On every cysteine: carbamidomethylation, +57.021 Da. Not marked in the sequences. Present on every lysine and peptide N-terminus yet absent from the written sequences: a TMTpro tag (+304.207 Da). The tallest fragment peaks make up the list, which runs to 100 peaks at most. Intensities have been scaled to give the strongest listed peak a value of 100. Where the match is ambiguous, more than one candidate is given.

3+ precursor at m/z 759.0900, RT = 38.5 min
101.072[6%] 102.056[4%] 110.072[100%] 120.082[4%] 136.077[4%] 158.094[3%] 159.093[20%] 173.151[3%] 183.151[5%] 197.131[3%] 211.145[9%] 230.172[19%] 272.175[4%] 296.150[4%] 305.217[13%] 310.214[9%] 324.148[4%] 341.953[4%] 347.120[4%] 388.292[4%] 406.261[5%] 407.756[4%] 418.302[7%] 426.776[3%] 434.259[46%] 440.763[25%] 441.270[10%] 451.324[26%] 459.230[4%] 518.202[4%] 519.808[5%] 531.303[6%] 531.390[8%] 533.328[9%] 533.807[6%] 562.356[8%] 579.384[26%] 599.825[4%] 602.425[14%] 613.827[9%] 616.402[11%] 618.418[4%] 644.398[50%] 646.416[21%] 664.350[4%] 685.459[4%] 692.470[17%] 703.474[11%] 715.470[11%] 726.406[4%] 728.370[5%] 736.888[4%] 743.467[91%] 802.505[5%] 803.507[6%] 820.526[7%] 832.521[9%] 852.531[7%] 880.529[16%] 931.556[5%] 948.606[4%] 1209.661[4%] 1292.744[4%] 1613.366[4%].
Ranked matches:
1. EPLVHWCTQQLQK [99%]
Molecular formula: C90[13C]14H165N23[15N]4O27S | Theoretical neutral mass: 2274.2440 Da | Precursor error: +1.8 ppm | Share of listed intensity explained: 75% | Backbone bonds with an ion: 12 of 12 | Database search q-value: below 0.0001 | Species: Mus musculus | Measured neutral mass: 2274.248 Da
Fragment ions: 110.072 [Imm-H] | 743.467 [b4] | 644.398 [b3] | 434.259 [b1] | 579.384 [y2] | 451.324 [y1] | 440.763 [b5 2+] | 159.093 [Imm-W] | 692.470 [y3] | 880.529 [b5] | 305.217 [tag ion] | 616.402 [a3] | 715.470 [a4] | 310.214 [PLV internal] | 613.827 [b7 2+] | 211.145 [PL internal] | 562.356 [y2-NH3] | 820.526 [y4] | 852.531 [a5] | 803.507 [y4-NH3] | 533.807 [b6 2+] | 531.303 [b2] | 101.072 [Imm-Q] | 931.556 [y5-NH3] | 183.151 [PL-CO internal] | 406.261 [a1] | 728.370 [b9 2+] | 518.202 [CTQQ internal] | 324.148 [HW internal] | 664.350 [b8 2+] | 102.056 [Imm-E] | 1209.661 [y7] | 296.150 [HW-CO internal] | 347.120 [WC internal]

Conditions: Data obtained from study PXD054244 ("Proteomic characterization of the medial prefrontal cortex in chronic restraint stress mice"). The sample was prepared from Mus musculus. The sample: material: medial prefrontal cortex. The peptides come from proteins digested with trypsin. Instrument = Orbitrap Fusion Lumos.